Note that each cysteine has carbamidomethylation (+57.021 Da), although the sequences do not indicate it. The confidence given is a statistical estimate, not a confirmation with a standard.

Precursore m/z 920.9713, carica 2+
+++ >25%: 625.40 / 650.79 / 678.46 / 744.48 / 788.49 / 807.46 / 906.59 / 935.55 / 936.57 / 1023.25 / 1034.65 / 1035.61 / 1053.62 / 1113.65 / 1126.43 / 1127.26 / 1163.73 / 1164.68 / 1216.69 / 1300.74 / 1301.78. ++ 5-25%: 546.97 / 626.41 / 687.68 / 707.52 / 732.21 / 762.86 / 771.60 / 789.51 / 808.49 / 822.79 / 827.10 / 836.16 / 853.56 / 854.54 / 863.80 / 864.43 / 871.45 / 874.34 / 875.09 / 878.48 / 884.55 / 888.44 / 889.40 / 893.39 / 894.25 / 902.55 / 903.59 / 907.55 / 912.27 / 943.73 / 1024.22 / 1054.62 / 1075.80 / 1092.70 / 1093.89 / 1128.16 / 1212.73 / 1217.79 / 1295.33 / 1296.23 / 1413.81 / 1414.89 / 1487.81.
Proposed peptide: VAEQLHEVFYPAAGGPR (prob. 99%)
Share of listed intensity explained: 60%; Taxon: Chlamydomonas reinhardtii; Neutral mass: 1839.928 Da; Order taken from the database: V1-A2, P11-R17
Annotation:
mz,ion
625.40,y7+
626.41,y7+ iso1
678.46,b6+
707.52,y13++
771.60,y14++
788.49,y8+
807.46,b7+
808.49,b7+ iso1
836.16,y15++
888.44,b8-H2O+
889.40,b8-H2O+ iso1
906.59,b8+
907.55,b8+ iso1
912.27,parent-H2O++
935.55,y9+
936.57,y9+ iso1
1034.65,y10+
1035.61,y10+ iso1
1053.62,b9+
1054.62,b9+ iso1
1163.73,y11+
1164.68,y11+ iso1
1216.69,b10+
1217.79,b10+ iso1
1300.74,y12+
1301.78,y12+ iso1
1413.81,y13+
1414.89,y13+ iso1

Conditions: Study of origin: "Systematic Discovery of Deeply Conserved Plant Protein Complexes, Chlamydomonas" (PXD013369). The sample comes from Chlamydomonas reinhardtii. Experimental condition: run type: fraction series; strain: UTEX 2337 (cell wall-less); material: whole cells; extract: nuclear extract (CelLytic PN kit); method: size exclusion fractionation (BioSep-SEC-s4000), Orbitrap Fusion; fraction: 27. Digest: trypsin. Expect fragment mass errors of up to 0.5 m/z.